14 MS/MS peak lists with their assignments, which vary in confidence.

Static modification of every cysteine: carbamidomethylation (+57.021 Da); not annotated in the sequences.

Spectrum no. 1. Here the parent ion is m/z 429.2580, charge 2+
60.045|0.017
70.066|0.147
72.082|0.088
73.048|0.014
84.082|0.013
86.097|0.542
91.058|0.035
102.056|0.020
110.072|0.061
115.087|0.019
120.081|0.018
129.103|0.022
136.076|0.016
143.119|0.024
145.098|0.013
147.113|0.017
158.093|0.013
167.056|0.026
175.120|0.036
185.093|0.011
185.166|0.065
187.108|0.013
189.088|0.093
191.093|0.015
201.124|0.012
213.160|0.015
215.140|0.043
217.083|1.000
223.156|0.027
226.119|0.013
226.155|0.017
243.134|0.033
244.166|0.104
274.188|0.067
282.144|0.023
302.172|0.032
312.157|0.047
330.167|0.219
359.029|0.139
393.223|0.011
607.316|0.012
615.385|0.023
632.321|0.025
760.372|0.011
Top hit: unassigned

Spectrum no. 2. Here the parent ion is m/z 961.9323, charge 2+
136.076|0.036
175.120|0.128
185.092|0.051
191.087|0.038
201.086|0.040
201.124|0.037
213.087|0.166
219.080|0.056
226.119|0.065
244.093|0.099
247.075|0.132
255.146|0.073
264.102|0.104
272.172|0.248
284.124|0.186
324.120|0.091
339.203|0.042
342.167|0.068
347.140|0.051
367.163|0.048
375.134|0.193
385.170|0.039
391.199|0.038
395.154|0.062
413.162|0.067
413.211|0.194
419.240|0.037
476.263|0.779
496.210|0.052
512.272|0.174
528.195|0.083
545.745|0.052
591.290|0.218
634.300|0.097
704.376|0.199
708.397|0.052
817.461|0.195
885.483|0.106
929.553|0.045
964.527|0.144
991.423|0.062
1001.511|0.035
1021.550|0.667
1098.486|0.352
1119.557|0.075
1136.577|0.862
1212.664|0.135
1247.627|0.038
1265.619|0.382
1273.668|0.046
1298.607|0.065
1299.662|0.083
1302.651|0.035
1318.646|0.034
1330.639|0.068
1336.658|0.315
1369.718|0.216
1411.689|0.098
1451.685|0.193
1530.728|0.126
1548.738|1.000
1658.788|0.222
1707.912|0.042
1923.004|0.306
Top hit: unidentified

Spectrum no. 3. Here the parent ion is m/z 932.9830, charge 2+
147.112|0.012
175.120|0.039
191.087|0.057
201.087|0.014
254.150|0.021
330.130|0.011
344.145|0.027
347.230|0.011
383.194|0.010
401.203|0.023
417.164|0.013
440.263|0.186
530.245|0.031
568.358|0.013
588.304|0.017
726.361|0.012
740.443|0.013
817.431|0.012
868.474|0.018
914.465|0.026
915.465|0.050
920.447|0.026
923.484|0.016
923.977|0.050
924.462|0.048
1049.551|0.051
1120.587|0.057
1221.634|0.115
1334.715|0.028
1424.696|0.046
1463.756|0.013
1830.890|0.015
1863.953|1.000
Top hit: no peptide assigned

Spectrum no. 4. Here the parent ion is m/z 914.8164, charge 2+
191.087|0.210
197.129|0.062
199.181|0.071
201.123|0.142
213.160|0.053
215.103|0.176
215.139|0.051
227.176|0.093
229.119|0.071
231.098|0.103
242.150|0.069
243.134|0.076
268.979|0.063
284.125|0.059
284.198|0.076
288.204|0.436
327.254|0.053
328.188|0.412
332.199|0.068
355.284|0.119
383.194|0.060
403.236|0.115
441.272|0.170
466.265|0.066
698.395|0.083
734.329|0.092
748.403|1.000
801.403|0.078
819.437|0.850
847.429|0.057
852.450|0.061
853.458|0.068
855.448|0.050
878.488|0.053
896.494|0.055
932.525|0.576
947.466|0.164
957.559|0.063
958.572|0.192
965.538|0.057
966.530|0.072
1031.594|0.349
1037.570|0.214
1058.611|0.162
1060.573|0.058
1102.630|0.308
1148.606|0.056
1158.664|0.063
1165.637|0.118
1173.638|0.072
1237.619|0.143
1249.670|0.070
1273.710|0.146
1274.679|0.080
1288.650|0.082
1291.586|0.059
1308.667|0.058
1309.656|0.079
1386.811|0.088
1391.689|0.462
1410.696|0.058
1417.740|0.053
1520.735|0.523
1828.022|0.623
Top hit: no confident match

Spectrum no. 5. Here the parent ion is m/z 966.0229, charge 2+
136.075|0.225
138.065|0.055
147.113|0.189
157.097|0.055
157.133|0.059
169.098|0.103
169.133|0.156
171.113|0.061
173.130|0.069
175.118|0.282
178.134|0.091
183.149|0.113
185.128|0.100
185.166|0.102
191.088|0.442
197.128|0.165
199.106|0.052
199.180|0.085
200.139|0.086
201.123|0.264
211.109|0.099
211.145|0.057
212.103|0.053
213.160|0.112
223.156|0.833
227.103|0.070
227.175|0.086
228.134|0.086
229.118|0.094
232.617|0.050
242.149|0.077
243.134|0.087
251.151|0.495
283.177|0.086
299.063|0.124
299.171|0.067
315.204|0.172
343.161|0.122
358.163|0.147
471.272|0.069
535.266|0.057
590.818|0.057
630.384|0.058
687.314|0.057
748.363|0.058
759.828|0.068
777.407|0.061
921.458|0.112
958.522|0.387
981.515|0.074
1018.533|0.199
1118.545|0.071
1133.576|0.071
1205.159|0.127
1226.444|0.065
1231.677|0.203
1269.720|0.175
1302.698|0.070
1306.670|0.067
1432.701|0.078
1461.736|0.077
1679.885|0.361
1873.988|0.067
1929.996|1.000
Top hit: unidentified

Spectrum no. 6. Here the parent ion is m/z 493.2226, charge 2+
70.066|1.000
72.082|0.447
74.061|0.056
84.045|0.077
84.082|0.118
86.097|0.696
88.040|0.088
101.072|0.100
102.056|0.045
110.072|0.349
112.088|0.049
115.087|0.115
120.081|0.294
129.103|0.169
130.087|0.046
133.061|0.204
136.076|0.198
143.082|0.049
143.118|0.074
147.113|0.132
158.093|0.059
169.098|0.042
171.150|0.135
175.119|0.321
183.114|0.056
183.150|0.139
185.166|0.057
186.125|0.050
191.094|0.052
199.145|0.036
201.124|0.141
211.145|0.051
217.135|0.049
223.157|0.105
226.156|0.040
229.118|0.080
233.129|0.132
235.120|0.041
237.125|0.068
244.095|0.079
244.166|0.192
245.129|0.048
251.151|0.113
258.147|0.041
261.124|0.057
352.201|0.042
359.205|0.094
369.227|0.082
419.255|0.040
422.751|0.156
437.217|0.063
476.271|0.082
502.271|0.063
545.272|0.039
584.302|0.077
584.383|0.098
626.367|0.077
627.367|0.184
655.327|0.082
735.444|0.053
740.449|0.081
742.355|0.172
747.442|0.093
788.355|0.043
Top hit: DQSAFFDR (0.50)
Peak identities:
m/z 84.05: immonium Q-NH3
m/z 88.04: a1
m/z 101.07: immonium Q
m/z 112.09: immonium R-NH3
m/z 120.08: immonium F
m/z 158.09: y1-NH3
m/z 175.12: y1
m/z 244.10: b2
m/z 437.22: y3
m/z 655.33: y5
m/z 742.36: y6

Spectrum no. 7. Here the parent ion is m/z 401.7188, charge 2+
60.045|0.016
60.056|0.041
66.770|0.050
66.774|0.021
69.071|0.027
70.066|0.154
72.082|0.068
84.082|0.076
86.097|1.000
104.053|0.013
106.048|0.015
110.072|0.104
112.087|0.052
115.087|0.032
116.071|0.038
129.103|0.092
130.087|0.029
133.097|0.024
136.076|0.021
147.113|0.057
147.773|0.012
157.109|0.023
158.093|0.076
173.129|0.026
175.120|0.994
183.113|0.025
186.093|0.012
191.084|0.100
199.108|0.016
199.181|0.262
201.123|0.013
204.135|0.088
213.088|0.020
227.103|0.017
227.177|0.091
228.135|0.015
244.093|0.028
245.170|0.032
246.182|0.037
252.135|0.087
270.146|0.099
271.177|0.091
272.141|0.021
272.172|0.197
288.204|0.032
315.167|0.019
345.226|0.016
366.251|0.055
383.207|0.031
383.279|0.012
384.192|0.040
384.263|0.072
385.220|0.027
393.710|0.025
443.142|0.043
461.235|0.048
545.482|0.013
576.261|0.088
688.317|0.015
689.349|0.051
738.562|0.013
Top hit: ILDGAEGK (0.80)
Peak identities:
m/z 84.08: immonium K-NH3
m/z 86.10: immonium L/I
m/z 129.10: y1-H2O
m/z 130.09: y1-NH3
m/z 147.11: y1
m/z 199.18: a2
m/z 204.14: y2
m/z 227.18: b2
m/z 244.09: internal DGA
m/z 315.17: y3-H2O
m/z 461.24: y5
m/z 576.26: y6
m/z 689.35: y7

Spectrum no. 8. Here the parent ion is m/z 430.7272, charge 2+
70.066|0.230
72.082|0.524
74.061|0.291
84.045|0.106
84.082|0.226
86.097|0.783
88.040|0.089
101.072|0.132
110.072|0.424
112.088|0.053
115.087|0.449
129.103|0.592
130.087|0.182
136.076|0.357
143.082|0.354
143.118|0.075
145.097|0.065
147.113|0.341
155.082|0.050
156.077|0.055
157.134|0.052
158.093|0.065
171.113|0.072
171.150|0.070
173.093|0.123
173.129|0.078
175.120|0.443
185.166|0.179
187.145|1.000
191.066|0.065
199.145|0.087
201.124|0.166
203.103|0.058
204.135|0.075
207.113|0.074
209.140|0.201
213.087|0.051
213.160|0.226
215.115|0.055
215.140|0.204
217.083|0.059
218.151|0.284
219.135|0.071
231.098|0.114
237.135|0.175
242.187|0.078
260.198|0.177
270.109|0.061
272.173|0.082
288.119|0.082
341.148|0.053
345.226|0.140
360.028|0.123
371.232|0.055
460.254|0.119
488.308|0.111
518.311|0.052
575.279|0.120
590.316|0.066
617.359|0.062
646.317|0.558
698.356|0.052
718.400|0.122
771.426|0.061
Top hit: TLADDVAR (0.80)
Peak identities:
m/z 72.08: immonium V
m/z 74.06: a1
m/z 86.10: immonium L/I
m/z 88.04: immonium D
m/z 112.09: immonium R-NH3
m/z 158.09: y1-NH3
m/z 175.12: y1
m/z 187.15: a2
m/z 215.14: b2
m/z 345.23: y3
m/z 460.25: y4
m/z 575.28: y5
m/z 646.32: y6

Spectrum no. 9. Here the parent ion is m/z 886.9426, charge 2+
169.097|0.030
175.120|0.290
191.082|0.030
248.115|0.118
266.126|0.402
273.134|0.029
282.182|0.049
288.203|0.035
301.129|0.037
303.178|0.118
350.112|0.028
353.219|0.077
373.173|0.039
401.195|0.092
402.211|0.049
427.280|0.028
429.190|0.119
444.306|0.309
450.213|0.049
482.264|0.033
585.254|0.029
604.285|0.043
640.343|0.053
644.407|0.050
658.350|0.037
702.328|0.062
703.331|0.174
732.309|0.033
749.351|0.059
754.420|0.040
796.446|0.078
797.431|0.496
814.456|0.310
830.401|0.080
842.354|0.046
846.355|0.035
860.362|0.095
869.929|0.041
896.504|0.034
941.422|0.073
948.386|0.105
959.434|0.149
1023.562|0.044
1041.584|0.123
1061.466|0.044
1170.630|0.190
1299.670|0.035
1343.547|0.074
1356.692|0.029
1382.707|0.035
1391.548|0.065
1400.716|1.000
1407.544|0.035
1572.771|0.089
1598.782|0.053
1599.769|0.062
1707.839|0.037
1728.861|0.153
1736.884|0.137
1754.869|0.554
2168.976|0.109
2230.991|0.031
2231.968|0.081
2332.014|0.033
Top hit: none found

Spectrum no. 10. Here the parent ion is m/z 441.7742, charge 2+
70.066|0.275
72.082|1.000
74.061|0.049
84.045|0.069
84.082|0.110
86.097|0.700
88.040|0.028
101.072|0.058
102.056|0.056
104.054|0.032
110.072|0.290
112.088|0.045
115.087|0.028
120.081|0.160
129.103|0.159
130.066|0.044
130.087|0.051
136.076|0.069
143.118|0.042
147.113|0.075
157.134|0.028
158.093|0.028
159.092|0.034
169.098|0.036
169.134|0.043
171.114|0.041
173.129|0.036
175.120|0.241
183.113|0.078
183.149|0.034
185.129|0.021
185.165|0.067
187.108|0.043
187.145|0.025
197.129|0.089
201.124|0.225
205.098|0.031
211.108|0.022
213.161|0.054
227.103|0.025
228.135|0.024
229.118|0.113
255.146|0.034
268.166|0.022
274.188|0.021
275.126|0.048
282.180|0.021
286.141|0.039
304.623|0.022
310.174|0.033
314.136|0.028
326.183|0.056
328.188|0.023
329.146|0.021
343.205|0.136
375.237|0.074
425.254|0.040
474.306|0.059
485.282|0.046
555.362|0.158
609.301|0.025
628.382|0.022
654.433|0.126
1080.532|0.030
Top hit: EVVIVPAR (0.55)
Peak identities:
m/z 70.07: immonium P
m/z 72.08: immonium V
m/z 84.05: immonium E-H2O
m/z 86.10: immonium L/I
m/z 102.06: a1
m/z 112.09: immonium R-NH3
m/z 158.09: y1-NH3
m/z 169.10: internal PA
m/z 169.13: internal VP-CO
m/z 175.12: y1
m/z 185.17: internal VI-CO
m/z 197.13: internal VP
m/z 201.12: a2
m/z 211.11: b2-H2O
m/z 213.16: internal VI
m/z 229.12: b2
m/z 268.17: internal VPA
m/z 310.17: b3-H2O
m/z 326.18: y3-NH3
m/z 328.19: b3
m/z 425.25: y4-NH3
m/z 555.36: y5
m/z 654.43: y6

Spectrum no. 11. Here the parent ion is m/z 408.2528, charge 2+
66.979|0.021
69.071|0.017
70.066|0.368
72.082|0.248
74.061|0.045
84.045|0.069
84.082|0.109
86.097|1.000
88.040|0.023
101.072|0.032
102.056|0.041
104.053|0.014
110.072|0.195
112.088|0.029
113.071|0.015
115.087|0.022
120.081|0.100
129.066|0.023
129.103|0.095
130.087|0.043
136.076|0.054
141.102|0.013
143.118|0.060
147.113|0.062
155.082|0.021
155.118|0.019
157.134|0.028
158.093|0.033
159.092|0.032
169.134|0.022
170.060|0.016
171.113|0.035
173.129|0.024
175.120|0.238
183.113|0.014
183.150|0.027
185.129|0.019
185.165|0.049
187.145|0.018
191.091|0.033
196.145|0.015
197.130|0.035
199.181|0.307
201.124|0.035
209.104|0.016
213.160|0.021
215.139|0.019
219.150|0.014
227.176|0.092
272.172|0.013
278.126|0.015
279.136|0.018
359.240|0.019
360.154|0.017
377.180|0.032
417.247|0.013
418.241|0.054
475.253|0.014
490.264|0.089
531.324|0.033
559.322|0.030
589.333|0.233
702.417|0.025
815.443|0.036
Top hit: LIVLSDR (0.80)
Peak identities:
m/z 72.08: immonium V
m/z 86.10: immonium L/I
m/z 88.04: immonium D
m/z 112.09: immonium R-NH3
m/z 158.09: y1-NH3
m/z 173.13: internal LS-CO
m/z 175.12: y1
m/z 183.11: internal LS-H2O
m/z 185.17: internal IV-CO
m/z 199.18: a2
m/z 201.12: internal LS
m/z 213.16: internal IV
m/z 227.18: b2
m/z 360.15: y3-NH3
m/z 377.18: y3
m/z 490.26: y4
m/z 589.33: y5
m/z 702.42: y6

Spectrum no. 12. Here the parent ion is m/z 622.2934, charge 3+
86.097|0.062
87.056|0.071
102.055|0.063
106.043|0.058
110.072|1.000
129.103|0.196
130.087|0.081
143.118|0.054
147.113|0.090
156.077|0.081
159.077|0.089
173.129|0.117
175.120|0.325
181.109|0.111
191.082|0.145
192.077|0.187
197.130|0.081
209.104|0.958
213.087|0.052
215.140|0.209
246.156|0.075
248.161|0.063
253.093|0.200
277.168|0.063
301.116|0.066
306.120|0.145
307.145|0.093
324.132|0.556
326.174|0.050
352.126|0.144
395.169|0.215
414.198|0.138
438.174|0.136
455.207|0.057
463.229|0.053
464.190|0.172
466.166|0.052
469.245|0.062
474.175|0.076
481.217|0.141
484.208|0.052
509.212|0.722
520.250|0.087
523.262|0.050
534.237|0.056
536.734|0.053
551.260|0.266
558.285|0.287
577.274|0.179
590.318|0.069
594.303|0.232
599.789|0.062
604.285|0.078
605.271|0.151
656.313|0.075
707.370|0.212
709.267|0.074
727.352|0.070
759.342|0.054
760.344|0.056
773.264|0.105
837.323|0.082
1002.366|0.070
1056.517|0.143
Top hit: unidentified

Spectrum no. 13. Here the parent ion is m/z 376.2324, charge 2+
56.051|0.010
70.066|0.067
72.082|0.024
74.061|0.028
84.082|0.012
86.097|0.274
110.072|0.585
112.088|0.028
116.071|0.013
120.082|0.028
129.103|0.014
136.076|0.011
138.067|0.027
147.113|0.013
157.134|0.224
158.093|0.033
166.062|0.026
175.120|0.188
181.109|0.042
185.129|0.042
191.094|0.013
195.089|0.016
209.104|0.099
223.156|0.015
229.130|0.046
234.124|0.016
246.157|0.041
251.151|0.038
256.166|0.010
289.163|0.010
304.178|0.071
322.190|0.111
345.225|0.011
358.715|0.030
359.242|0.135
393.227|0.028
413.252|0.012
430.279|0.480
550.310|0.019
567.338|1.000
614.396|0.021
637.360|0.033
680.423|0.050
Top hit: ALHALAR (0.95)
Molecular formula: C33H58N12O8 | Mass error: +0.3 ppm | Taxon: Streptomyces rimosus | Stretches of unproven order: none
Peak identities:
m/z 86.10: immonium L/I
m/z 110.07: immonium H
m/z 112.09: immonium R-NH3
m/z 157.13: a2
m/z 158.09: y1-NH3
m/z 175.12: y1
m/z 181.11: internal HA-CO
m/z 185.13: b2
m/z 209.10: internal HA
m/z 223.16: internal LH-CO
m/z 229.13: y2-NH3
m/z 246.16: y2
m/z 251.15: internal LH
m/z 256.17: internal ALA
m/z 304.18: b3-H2O
m/z 322.19: b3
m/z 359.24: y3
m/z 393.23: b4
m/z 413.25: y4-NH3
m/z 430.28: y4
m/z 550.31: y5-NH3
m/z 567.34: y5
m/z 680.42: y6

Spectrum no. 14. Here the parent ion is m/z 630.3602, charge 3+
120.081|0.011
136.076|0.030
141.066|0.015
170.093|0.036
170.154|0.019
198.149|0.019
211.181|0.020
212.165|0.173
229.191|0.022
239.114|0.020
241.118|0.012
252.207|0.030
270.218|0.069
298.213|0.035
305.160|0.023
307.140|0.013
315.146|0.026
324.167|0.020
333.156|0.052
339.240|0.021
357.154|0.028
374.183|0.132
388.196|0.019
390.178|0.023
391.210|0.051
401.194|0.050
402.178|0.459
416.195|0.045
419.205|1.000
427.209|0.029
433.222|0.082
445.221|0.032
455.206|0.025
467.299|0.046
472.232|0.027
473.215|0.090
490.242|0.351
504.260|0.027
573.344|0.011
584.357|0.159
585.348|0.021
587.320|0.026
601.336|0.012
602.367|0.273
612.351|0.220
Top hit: unidentified

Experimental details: The sample was sourced from Streptomyces rimosus subsp. rimosus. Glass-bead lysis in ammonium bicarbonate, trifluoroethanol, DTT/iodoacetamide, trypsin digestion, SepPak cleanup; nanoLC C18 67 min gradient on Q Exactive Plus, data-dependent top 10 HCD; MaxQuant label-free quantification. Peptides were produced with trypsin as the protease. Fragment m/z values are singly charged equivalents where a charge could be assigned, and as recorded otherwise.